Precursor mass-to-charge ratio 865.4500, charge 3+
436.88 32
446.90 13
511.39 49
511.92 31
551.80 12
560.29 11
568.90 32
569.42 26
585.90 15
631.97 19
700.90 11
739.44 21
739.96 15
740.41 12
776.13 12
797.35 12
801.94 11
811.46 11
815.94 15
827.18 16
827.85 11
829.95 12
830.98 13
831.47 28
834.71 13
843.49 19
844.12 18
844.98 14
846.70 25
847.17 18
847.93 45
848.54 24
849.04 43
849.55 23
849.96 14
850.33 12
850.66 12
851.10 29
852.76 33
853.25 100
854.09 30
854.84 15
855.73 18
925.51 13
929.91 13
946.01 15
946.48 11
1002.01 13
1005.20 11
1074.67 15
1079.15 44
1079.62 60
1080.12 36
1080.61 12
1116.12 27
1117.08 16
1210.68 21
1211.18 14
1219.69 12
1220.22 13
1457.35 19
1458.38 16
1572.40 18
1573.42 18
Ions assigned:
- 436.88: y3
- 511.39: y6++
- 551.80: y4
- 568.90: y7++
- 739.96: y10++
- 797.35: y11++
- 843.49: b13++
- 1005.20: y6-NH3
- 1074.67: y16++
- 1079.62: b15++
- 1116.12: b8
- 1117.08: b8 M+1
- 1210.68: b17++
- 1457.35: b11
- 1458.38: b11 M+1
- 1572.40: b12
- 1573.42: b12 M+1
Top candidate: [TMT6plex]-DTLQEANDILN[Deamidated]N[Deamidated]LK[TMT6plex]DFDR [toss-up]; [TMT6plex]-DTLQEAN[Deamidated]DILN[Deamidated]NLK[TMT6plex]DFDR [long shot]; [TMT6plex]-DTLQEAN[Deamidated]DILNN[Deamidated]LK[TMT6plex]DFDR [long shot]
The doubt is over which residue is modified.

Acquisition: Sampled organism(s): Homo sapiens. Conditions of this sample: material: lens capsule; fraction: 21% acetonitrile elution step. Digestion was done with trypsin. Acquisition: CID on Orbitrap Fusion. MS2 resolution: low (0.5 m/z tolerance).